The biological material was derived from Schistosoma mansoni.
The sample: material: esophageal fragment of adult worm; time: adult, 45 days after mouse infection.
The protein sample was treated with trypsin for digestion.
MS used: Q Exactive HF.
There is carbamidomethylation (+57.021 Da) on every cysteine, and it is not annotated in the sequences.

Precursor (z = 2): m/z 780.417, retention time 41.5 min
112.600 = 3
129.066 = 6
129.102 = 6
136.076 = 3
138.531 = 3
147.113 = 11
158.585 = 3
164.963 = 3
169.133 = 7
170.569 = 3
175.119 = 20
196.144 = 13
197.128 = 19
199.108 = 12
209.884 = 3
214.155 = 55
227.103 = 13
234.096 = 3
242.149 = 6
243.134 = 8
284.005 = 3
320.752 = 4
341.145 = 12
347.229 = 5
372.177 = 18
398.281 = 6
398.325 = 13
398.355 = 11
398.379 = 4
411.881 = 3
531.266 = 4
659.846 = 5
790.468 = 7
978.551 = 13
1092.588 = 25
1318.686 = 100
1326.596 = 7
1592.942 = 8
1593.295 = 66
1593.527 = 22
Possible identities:
- QIPENSTQTLTSIK (prob. 0.90)
PTMs: none
Matched intensity: 50%
Source protein: Transporter (A0A3Q0KM03)
Position in protein: 726-739
Neutral mass: 1558.819 Da
Marked peaks: 129.102 is y1-H2O, 147.113 is y1, 199.108 is internal PE-CO, 214.155 is a2, 227.103 is internal PE, 242.149 is b2, 341.145 is internal PEN, 347.229 is y3, 659.846 is y12²⁺, 790.468 is y7, 978.551 is y9, 1092.588 is y10, 1318.686 is y12